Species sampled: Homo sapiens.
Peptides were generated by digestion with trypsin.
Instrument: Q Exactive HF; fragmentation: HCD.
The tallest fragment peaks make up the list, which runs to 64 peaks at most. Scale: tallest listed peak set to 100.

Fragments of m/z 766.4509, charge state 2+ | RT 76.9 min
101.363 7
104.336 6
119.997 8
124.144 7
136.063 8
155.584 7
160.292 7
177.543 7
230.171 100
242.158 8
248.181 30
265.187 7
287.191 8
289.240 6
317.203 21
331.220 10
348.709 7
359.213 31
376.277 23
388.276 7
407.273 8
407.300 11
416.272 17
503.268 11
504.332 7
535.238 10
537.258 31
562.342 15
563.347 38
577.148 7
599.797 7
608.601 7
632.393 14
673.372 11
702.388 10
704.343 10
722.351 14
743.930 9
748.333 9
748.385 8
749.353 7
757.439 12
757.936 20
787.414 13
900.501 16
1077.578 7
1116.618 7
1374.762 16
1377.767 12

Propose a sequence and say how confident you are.
#1 (+229.16)-SVQENIQQK(+229.16) | 99%

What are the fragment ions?
230.171: whole tag | 317.203: b1 | 376.277: y1 | 388.276: a2 | 416.272: b2 | 504.332: y2 | 632.393: y3 | 673.372: b4 | 757.439: p-H2O(2+) | 757.936: p-NH3(2+) | 787.414: b5 | 900.501: b6 | 1116.618: y7

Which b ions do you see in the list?
b1, b2, b4, b5 and b6.

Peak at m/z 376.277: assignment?
m/z 376.277 corresponds to y1, i.e. the last residue (K), charge 1+.